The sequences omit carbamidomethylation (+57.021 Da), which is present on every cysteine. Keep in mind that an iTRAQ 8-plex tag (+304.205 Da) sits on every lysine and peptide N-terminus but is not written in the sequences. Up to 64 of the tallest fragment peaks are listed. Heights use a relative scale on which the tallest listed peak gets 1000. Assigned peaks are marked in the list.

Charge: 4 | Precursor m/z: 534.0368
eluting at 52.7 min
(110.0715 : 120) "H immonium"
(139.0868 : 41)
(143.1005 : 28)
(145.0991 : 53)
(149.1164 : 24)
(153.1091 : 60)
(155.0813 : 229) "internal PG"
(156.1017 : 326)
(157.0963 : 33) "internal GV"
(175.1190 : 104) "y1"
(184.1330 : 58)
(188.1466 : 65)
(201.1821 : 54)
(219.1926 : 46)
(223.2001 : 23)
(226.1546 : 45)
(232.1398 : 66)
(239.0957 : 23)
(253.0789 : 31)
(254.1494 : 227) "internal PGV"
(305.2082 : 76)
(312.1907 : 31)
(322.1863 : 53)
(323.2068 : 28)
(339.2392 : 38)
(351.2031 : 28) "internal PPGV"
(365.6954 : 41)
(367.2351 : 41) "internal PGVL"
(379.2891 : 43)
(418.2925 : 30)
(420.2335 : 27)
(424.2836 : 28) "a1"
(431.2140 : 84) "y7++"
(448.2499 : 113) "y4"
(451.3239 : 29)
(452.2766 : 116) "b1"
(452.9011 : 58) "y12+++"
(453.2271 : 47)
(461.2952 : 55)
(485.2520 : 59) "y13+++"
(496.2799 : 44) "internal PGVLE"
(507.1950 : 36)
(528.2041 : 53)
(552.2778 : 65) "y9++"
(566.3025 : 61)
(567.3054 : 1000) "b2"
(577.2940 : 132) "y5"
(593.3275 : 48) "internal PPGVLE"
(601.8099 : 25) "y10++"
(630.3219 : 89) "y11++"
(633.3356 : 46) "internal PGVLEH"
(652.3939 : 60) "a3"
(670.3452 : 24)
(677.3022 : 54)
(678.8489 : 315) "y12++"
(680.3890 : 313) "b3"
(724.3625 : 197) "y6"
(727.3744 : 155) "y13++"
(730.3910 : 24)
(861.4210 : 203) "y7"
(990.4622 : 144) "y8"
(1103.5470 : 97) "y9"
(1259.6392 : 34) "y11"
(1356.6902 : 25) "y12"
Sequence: FDLPPGVLEHFETATR (prob. 0.99)
Modified residues: only the fixed ones
Calculated monoisotopic mass: 2132.1209 Da
Precursor error: -1.3 ppm
Cleavages seen: 13 of 15

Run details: Sample origin: Penaeus vannamei. Experimental condition: material: hepatopancreas; treatment: white spot syndrome virus infection; time: 12 h post infection. The protease here was trypsin. Spectra from Q Exactive HF.